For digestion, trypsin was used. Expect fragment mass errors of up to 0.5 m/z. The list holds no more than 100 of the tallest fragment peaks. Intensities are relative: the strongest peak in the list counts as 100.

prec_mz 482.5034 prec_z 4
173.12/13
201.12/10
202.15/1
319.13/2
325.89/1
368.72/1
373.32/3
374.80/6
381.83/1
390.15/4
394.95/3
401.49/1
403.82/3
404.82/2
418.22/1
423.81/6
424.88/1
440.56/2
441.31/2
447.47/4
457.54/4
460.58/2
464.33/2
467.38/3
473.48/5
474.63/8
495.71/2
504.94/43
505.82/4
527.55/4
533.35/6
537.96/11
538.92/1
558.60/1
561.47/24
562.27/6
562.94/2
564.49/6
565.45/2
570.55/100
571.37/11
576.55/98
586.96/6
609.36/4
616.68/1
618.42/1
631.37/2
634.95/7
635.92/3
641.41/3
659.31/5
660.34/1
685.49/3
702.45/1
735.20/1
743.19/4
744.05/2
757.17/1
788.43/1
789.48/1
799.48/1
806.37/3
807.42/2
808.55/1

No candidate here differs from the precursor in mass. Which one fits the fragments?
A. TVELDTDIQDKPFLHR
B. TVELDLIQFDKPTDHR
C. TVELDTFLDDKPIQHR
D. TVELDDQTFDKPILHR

TVELDTFLDDKPIQHR (C). b and y ions matched to peaks: 15 for A, 12 for B, 23 for C and 15 for D.

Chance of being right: 0.99
Peak annotations: 173.12: a2+; 201.12: b2+; 504.94: y8++; 561.47: y9++; 570.55: y14-H2O+++; 576.55: y14+++; 634.95: y10++; 659.31: b6+; 660.34: b6+ 13C; 685.49: y11++; 806.37: b7+; 807.42: b7+ 13C